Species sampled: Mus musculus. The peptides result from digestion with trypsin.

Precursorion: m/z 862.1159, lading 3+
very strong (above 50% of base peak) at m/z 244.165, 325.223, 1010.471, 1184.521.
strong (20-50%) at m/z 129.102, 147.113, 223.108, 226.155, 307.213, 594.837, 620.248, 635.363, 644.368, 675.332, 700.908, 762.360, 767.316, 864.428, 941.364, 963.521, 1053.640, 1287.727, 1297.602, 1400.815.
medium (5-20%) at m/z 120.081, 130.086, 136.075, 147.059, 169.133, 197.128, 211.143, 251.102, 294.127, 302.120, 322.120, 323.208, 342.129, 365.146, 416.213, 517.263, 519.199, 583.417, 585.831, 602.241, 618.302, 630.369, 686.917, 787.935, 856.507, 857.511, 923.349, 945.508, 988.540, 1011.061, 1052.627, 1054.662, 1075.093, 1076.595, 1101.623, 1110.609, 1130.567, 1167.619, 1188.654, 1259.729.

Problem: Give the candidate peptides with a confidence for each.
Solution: KPVPPKPEDLSVIC[Propionamide]FTSGTTGDPK
How sure: 90%

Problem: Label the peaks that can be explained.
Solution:
120.081  immonium F
129.102  y1-H2O
130.086  y1-NH3
147.113  y1
169.133  int PV-CO
197.128  int PV
226.155  b2
244.165  y2
294.127  int C[Propionamide]F-CO
307.213  b3-H2O
322.120  int C[Propionamide]F
323.208  int PPK
325.223  b3
342.129  int PED
416.213  y4
517.263  y5
585.831  b11-H2O(2+)
594.837  b11(2+)
618.302  y6
635.363  b12-H2O(2+)
644.368  b12(2+)
675.332  y7
700.908  b13(2+)
762.360  y8
787.935  b14(2+)
856.507  b8-NH3
857.511  b8-NH3 M+1
988.540  b9
1010.471  y10
1101.623  b10
1130.567  y21(2+)
1184.521  y11
1188.654  b11
1259.729  a12
1287.727  b12
1297.602  y12
1400.815  b13

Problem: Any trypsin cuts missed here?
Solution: Zero missed sites.

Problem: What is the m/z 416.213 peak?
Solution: The peak at m/z 416.213 belongs to y4, i.e. the last 4 residues (GDPK), charge 1+.

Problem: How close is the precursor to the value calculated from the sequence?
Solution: The computed m/z is 862.1158; the error is therefore +0.2 ppm.